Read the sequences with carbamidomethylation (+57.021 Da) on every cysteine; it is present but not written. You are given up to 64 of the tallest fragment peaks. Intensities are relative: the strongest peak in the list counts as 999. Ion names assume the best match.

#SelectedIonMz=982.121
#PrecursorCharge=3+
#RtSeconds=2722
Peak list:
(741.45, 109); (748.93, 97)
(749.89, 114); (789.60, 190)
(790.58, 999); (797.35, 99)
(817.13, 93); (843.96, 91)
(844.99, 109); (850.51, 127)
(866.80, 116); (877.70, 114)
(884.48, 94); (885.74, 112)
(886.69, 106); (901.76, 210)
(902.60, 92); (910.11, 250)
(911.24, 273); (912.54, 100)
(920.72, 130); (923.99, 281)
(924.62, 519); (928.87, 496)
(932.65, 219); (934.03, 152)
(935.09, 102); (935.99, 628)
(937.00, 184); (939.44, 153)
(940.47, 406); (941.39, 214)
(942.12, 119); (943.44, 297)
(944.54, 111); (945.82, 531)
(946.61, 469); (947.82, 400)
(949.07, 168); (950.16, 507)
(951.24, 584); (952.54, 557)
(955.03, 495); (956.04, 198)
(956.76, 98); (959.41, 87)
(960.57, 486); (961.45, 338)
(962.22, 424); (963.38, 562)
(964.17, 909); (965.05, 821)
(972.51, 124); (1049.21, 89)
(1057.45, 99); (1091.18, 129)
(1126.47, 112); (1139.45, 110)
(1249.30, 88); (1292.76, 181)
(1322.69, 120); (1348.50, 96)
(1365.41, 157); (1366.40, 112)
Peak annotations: none made
Plausible peptides: no confident match

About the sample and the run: The protease here was trypsin. The spectra were recorded with CID fragmentation. Low-resolution MS/MS; allow 0.5 m/z on fragment masses.